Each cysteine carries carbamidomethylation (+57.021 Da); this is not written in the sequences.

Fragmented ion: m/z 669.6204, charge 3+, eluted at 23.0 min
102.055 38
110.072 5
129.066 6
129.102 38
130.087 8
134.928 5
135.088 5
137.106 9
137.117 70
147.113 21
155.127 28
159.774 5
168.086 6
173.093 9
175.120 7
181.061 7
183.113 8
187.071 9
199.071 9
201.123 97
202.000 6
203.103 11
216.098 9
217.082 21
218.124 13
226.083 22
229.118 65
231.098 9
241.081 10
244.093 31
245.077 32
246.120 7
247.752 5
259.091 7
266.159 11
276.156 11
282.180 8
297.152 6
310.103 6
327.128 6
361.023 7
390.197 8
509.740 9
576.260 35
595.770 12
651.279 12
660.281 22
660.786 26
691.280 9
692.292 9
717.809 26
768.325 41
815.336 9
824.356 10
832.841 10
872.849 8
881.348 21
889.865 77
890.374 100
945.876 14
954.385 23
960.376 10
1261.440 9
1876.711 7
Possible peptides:
1) VENETDEGDKAQDGENEK (prob. 0.99)
PTMs: none | Calculated monoisotopic mass: 2005.8349 Da | Intensity explained: 73% | From protein: SWI/SNF complex subunit SMARCC1 (SMARCC1, Q92922) | Order not shown by the fragments: G8-D9, A11-Q12, G14-E15
Peak annotations: 102.055 = immonium E, 129.102 = y1-H2O+, 130.087 = y1-NH3+, 147.113 = y1+, 187.071 = EG internal, 199.071 = TD-H2O internal, 201.123 = a2+, 203.103 = ET-CO internal, 216.098 = EN-CO internal, 217.082 = TD internal, 226.083 = EN-H2O internal, 229.118 = b2+, 231.098 = ET internal, 244.093 = EN internal, 245.077 = DE internal, 276.156 = y2+, 390.197 = y3+, 509.740 = y9++, 576.260 = y5+, 595.770 = y11++, 651.279 = y12-H2O++, 660.281 = y12++, 660.786 = y12++ isotope, 691.280 = y6+, 717.809 = y13++, 768.325 = y14++, 832.841 = y15++, 881.348 = y16-NH3++, 889.865 = y16++, 890.374 = y8+, 945.876 = y17-NH3++, 954.385 = y17++

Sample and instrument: The sample was taken from Homo sapiens. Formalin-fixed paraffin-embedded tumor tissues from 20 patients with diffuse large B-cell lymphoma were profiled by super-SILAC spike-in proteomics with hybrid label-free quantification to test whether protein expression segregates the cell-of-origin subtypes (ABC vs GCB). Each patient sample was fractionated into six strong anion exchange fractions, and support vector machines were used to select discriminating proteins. Recorded for this sample: material: formalin-fixed paraffin-embedded tumor tissue; clinical group: diffuse large B-cell lymphoma; mixed: patient tumor and super-SILAC cell line standard; extract: tryptic peptides, strong anion exchange fractionation. Protein digestion was performed with trypsin. Acquired with HCD fragmentation.